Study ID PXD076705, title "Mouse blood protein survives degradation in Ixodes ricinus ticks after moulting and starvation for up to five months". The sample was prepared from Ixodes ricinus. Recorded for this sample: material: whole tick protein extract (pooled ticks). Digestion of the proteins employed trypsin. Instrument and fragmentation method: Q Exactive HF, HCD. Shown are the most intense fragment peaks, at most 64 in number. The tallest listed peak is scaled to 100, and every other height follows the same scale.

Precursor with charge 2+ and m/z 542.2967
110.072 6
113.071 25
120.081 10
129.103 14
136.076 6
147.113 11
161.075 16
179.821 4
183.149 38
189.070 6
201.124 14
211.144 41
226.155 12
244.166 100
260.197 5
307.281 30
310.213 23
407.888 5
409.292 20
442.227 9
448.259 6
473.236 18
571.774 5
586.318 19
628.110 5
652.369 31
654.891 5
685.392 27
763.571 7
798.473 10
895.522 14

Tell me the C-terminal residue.
The residue is lysine (K).

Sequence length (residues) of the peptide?
A total of 11 residues.

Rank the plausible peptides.
GMPLVLGGDPK
Certainty: confident, 99%

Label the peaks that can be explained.
147.113 (y1 +K); 244.166 (y2 +P); 473.236 (y5 +GGD); 586.318 (y6 +L); 685.392 (y7 +V); 798.473 (y8 +L); 895.522 (y9 +P); 189.070 (b2 +GM); 129.103 (y1-H2O); 226.155 (y2-H2O); 161.075 (a2); 183.149 (PL-CO internal); 211.144 (PL internal); 310.213 (PLV internal)

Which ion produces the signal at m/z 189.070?
m/z 189.070 = b2; the first 2 residues (GM), charge 1+.